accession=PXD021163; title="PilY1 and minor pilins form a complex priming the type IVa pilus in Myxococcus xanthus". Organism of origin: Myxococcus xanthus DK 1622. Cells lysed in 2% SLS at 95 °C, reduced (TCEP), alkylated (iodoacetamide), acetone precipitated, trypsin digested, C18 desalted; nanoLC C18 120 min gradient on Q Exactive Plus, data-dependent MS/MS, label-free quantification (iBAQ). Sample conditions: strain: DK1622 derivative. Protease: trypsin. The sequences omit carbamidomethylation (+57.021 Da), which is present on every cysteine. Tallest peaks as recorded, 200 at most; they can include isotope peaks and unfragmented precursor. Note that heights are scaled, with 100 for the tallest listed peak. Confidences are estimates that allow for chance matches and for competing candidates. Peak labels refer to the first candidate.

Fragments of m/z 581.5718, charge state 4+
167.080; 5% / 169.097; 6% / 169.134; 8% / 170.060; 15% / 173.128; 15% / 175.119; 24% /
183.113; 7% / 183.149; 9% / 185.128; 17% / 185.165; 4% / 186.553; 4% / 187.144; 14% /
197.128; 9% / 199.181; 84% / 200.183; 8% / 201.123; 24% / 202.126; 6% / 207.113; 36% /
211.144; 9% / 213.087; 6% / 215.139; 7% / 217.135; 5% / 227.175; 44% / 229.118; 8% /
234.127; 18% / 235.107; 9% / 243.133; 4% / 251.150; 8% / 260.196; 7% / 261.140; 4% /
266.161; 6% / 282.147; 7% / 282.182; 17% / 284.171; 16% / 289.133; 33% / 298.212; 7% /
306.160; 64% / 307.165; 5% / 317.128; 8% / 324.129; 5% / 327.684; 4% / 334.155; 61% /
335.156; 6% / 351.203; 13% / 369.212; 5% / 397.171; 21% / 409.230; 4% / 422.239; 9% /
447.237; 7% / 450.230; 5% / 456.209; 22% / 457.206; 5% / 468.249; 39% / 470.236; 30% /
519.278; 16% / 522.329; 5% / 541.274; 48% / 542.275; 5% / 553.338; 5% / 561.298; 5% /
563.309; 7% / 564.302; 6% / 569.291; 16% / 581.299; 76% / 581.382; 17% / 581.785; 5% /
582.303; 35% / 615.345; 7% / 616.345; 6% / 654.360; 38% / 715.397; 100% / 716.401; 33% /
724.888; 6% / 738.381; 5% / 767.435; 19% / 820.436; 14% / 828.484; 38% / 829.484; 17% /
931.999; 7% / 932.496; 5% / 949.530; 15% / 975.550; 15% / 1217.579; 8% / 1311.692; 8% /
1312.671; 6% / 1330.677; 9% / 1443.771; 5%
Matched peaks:
| m/z | ion |
|---|---|
| 284.171 | y2 |
| 207.113 | y3(2+) |
| 470.236 | y4 |
| 541.274 | y5 |
| 654.360 | y6 |
| 327.684 | y6(2+) |
| 767.435 | y7 |
| 563.309 | y11(2+) |
| 1311.692 | y13 |
| 724.888 | y14(2+) |
| 931.999 | y18(2+) |
| 227.175 | b2 |
| 298.212 | b3 |
| 1443.771 | b14 |
| 266.161 | y2-H2O |
| 199.181 | a2 |
| 324.129 | internal HAD |
| 200.183 | a2 iso1 |
| 542.275 | y5 iso1 |
| 932.496 | y18(2+) iso1 |
Ranking:
* LLAYTSILHADTSGLLLAGEHK 99%
Modified residues: none; Formula: C105H171N27O32; Calculated mass: 2322.2583 Da; Precursor error: -0.1 ppm; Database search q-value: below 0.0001; Protein match: NmrA family protein (MXAN_5100, Q1D269); Protein positions: 101-122; Organism: Myxococcus xanthus; Observed mass: 2322.258 Da; Order not shown by the fragments: T5-L8, A10-D11, T12-G14, H21-K22